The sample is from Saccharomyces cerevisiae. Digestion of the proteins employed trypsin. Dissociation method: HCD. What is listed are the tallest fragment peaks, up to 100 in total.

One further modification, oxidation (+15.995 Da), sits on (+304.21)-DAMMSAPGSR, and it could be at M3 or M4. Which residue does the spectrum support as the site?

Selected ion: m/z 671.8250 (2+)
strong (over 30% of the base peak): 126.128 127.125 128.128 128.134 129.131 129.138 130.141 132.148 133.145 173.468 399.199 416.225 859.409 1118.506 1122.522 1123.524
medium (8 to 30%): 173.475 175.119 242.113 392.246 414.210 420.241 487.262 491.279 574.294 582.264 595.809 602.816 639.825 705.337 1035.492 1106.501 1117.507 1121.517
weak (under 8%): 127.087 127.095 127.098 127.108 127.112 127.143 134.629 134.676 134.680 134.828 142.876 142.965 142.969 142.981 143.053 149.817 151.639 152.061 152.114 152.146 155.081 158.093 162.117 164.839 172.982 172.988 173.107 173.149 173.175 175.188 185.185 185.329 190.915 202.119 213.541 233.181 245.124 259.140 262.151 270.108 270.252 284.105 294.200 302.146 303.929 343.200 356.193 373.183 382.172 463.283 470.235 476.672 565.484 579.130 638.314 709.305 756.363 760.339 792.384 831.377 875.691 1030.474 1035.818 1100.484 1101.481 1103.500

Localization to M3 is in line with b3+ at 638.314 and y7+ at 705.337; localization to M4 is not. Result: site M3, (+304.21)-DAM(+15.99)MSAPGSR.

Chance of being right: 99%
Interpreted peaks: 859.41 [y9-CH4SO+]; 399.20 [y4-NH3+]; 416.23 [y4+]; 175.12 [y1+]; 487.26 [y5+]; 639.83 [precursor-CH4SO++]; 705.34 [y7+]; 420.24 [b1+]; 491.28 [b2+]; 392.25 [a1+]; 574.29 [y6+]; 792.38 [b5-CH4SO+]; 470.24 [y5-NH3+]; 302.15 [y3-NH3+]; 245.12 [y2-NH3+]; 463.28 [a2+]; 262.15 [y2+]; 638.31 [b3+]; 158.09 [y1-NH3+]